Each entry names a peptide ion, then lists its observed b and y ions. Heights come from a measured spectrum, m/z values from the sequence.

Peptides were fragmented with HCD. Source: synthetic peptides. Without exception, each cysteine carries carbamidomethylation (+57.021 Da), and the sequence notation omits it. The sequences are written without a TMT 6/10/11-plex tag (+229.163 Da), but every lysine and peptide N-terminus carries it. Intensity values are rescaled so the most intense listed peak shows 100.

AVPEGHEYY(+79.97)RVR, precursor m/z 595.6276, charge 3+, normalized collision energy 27
175.119 17 y1
400.276 12 b2
410.729 30 b6^2
418.694 9 y5^2
475.251 47 b7^2
483.216 5 y6^2
551.745 20 y7^2
556.782 9 b8^2
580.256 100 y8^2
626.371 46 b4
673.318 12 y4
678.297 5 b9^2
683.393 21 b5
693.304 12 y10^2
742.838 4 y11^2
756.348 5 b10^2
805.882 20 b11^2
836.381 23 y5
965.424 14 y6

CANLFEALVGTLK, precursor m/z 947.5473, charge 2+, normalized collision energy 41
376.276 54 y1
390.201 56 b1
461.238 36 b2
489.360 25 y2
575.281 100 b3
590.407 15 y3
647.429 48 y4
688.365 60 b4
746.497 24 y5
835.433 34 b5
859.581 12 y6
930.619 12 y7
964.476 59 b6
1035.513 52 b7
1059.661 7 y8
1148.597 23 b8
1206.729 6 y9
1247.666 7 b9
1304.687 2 b10
1319.814 1 y10
1405.735 1 b11
1504.894 1 y12

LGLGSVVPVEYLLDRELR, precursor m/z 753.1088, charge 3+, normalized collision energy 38
175.119 49 y1
287.177 100 y4^2
288.203 87 y2
343.254 32 b1
344.690 2 y5^2
400.276 17 b2
401.233 2 y6^2
417.246 12 y3
457.775 2 y7^2
513.360 18 b3
539.306 34 y8^2
570.381 13 b4
573.347 24 y4
603.828 3 y9^2
657.413 59 b5
688.374 2 y5
701.888 33 y11^2
751.422 7 y12^2
756.482 86 b6
800.956 3 y13^2
801.458 6 y6
855.550 64 b7
872.983 14 y15^2
921.040 8 b15^2
929.525 7 y16^2
958.036 26 y17^2
985.562 23 b16^2
1042.104 12 b17^2
1077.605 3 y8
1180.714 6 b10
1343.777 6 b11
1402.769 6 y11
1684.972 2 b14

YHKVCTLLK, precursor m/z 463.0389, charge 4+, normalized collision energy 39
245.184 2 y2^2
265.650 49 b2^2
296.522 37 b3^3
329.544 23 b4^3
376.276 100 y1
382.888 7 b5^3
393.234 17 b1
444.279 95 b3^2
489.360 97 y2
493.813 44 b4^2
530.292 5 b2
573.828 21 b5^2
602.444 13 y3
624.352 15 b6^2
680.894 2 b7^2
703.492 7 y4
863.522 3 y5

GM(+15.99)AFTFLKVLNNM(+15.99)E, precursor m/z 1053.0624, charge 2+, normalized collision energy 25
523.182 33 y4
652.333 33 b4
685.899 67 b8^2
735.433 67 b9^2
791.975 100 b10^2
848.997 100 b11^2
906.018 67 b12^2
979.536 67 b13^2
1013.533 33 b7

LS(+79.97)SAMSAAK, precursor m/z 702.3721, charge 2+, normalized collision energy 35
343.254 63 b1
376.276 100 y1
447.313 33 y2
510.253 9 b2
518.350 24 y3
605.382 36 y4
668.322 9 b4
736.422 24 y5
799.362 6 b5
807.460 12 y6
894.492 28 y7

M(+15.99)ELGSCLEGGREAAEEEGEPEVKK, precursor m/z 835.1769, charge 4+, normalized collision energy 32
376.276 12 y1
416.805 19 y3^2
529.852 100 y5^2
622.884 19 y7^2
687.406 12 y8^2
725.055 31 y16^3
751.927 12 y9^2
851.967 6 y11^2
887.485 6 y12^2
907.125 6 y21^3
944.820 6 y22^3
952.007 6 y13^2
987.834 12 y23^3
988.144 12 b23^3
1058.697 6 y5
1140.501 19 b19^2